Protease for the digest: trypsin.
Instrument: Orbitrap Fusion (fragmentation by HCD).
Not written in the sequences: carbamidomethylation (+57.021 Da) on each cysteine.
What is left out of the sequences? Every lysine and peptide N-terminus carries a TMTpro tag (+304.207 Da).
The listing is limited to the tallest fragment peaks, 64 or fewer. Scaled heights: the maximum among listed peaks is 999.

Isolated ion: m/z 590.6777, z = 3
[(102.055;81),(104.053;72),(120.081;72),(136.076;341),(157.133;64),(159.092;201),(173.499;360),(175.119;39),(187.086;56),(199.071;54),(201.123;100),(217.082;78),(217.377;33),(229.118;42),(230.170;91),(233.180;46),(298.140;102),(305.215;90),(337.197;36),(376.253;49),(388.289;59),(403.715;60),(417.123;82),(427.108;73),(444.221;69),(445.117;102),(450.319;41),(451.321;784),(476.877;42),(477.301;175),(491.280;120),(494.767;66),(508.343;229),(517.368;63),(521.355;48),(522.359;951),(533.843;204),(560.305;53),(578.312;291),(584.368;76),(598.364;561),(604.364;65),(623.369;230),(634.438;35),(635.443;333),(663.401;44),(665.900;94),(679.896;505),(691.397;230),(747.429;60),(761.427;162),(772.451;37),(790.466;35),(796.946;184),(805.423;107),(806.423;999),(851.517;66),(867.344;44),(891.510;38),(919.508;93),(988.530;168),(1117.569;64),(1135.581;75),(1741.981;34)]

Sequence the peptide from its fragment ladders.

For precursor m/z 590.6777 and charge 3+: neutral mass 1769.011 Da.

Starting from water plus a proton (19.018), the y series reads from the C-terminus:
y1 451.321: +432.303 = K(+304.21)
y2 522.359: +71.038 = A
y3 635.443: +113.084 = L/I
y5 851.517: +216.074 = a gap consistent with D + T, or E + S
The last y ion falls 918.50 short of MH+, which corresponds to residues not identified by this step

b ladder, starting at 1.007 for a proton, read from the N-terminus:
b1 376.253: +375.246 = A with the terminal +304.21
b2 491.280: +115.027 = D
b3 578.312: +87.032 = S
b4 691.397: +113.085 = L/I
b5 806.423: +115.026 = D
b6 919.508: +113.085 = L/I
b8 1135.581: +216.073 = a gap consistent with D + T, or E + S
Last b ion to whole peptide (MH+, less water): 616.43 = residues not identified by this step

What the steps support is ADSLDL[gap 216.073]LAK; they leave the rest open. Read L as L or I.

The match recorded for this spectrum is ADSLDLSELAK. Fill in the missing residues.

216.073 = SE (calculated 216.075)
Whole peptide: calculated 1769.007 Da, measured 1769.011.

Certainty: 99%
Annotated peaks: E immonium at 102.055, int(SE-H2O) at 199.071, int(SL) at 201.123, int(SE) at 217.082, int(LD) at 229.118, cleaved tag at 305.215, b1 at 376.253, y1 at 451.321, b2 at 491.280, y2 at 522.359, b3-H2O at 560.305, b3 at 578.312, y3 at 635.443, a4 at 663.401, b4 at 691.397, b5 at 806.423, y5 at 851.517, a6 at 891.510, b6 at 919.508, b7-H2O at 988.530, b8-H2O at 1117.569, b8 at 1135.581